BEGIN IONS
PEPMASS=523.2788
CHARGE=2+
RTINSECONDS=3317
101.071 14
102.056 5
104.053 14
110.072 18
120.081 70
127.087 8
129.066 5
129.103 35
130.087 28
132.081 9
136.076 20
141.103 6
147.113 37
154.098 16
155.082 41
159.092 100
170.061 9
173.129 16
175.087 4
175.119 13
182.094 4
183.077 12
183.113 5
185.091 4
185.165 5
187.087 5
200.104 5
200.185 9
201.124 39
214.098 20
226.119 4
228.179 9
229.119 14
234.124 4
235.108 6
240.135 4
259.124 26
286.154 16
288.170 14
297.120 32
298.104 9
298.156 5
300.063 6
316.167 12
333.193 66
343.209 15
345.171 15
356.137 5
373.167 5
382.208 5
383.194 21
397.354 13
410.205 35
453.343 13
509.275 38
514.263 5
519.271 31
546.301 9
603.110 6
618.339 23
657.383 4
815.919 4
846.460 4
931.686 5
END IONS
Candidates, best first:
#1 QADIVWWK	99%
Modified residues: none | Intensity explained: 54% | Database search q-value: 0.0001 | Protein match: Uncharacterized protein (HMPREF9195_01784, A0AA87TEC2) | Location: 392-399 | Precursor neutral mass: 1044.543 Da | Order not shown by the fragments: Q1-A2, D3-I4
Peak identities:
101.071 → a1
129.103 → y1-H2O
130.087 → y1-NH3
147.113 → y1
159.092 → Imm-W
182.094 → b2-H2O
183.077 → b2-NH3
200.104 → b2
201.124 → internal DI-CO
229.119 → internal DI
286.154 → internal VW
297.120 → b3-H2O
298.104 → b3-NH3
316.167 → y2-NH3
333.193 → y2
345.171 → internal WW-CO
373.167 → internal WW
410.205 → b4-H2O
509.275 → b5-H2O
519.271 → y3
618.339 → y4
846.460 → y6

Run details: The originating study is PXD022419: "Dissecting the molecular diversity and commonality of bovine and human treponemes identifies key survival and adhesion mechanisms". Sample details: material: cell pellet. The peptides result from digestion with trypsin. Acquisition instrument: Q Exactive.